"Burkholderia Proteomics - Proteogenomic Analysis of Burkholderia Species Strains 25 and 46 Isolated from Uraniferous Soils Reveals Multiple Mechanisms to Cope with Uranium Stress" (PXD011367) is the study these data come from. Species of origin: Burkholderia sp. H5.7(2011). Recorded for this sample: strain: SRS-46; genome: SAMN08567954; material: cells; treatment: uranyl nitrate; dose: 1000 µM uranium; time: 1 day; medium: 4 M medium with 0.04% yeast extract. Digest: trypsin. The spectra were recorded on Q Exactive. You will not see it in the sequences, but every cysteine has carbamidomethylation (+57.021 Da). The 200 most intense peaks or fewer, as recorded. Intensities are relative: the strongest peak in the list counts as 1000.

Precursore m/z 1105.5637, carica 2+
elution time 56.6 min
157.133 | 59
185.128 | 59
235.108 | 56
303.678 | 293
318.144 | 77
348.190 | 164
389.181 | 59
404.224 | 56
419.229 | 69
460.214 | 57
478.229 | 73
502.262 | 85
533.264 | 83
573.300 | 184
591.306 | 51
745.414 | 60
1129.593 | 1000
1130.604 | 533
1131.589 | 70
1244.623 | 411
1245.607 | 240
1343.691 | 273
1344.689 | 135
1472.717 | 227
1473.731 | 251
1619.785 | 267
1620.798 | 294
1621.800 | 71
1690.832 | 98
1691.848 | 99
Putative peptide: AIYATAFEVDPTWLVEAASR [high]
Mods: none
Elemental formula: C102H152N24O31
Precursor mass error: +3.3 ppm
Matched intensity: 84%
Cleavages seen: 12 of 19
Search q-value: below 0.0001
Neutral mass: 2209.113 Da
Residues whose order the peaks leave open: A1-I2, P11-W13, L14-V15, A17-R20
Ion assignments: y10 (1129.593); y10 13C (1130.604); y11 (1244.623); y14 13C (1620.798); y12 (1343.691); y14 (1619.785); y13 13C (1473.731); y13 (1472.717); b6-H2O (573.300); b3 (348.190); y12 13C (1344.689); y15 13C (1691.848); y15 (1690.832); b5-H2O (502.262); y5 (533.264); y14 13C2 (1621.800); b4 (419.229); y7 (745.414); b2 (185.128); a2 (157.133); y4 (404.224); int(YA) (235.108); b6 (591.306)